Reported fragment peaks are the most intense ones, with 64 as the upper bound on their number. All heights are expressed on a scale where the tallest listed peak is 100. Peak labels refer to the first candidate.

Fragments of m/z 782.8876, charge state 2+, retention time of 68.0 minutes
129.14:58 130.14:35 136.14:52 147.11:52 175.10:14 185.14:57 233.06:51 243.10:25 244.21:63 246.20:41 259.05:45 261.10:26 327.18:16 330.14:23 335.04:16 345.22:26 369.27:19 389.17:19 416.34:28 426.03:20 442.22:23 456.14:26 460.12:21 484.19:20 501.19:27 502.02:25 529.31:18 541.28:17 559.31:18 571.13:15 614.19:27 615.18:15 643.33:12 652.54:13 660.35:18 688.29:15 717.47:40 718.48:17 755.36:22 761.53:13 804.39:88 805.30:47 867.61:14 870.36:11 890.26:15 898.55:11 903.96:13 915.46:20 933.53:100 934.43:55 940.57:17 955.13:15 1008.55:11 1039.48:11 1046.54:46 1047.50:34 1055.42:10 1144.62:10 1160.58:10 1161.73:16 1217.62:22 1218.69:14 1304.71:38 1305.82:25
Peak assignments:
147.11	y1 +K
246.20	y2 +V
345.22	y3 +V
416.34	y4 +A
529.31	y5 +L
660.35	y6 +M
717.47	y7 +G
804.39	y8 +S
933.53	y9 +E
1046.54	y10 +L
1160.58	y11 +N
1217.62	y12 +G
1304.71	y13 +S
261.10	b2 +EM
129.14	y1-H2O
327.18	y3-H2O
243.10	b2-H2O
330.14	b3-H2O
501.19	b5-H2O
614.19	b6-H2O
233.06	a2
805.30	y8 isotope
934.43	y9 isotope
1047.50	y10 isotope
1218.69	y12 isotope
1305.82	y13 isotope
Putative IDs:
  EMSGNLESGMLAVVK - 0.99
Theoretical neutral mass: 1563.7637 Da; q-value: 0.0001; Neutral mass: 1563.761 Da; Order taken from the database: E1-M2

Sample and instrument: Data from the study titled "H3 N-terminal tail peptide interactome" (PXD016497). Origin (species): Xenopus laevis. Sample details: material: egg extract; extract: biotinylated H3.3 N-terminal tail peptide pull-down, streptavidin beads. The protease used was trypsin. The instrument was Orbitrap Fusion, and the fragmentation method was HCD. Fragment tolerance: 0.5 m/z.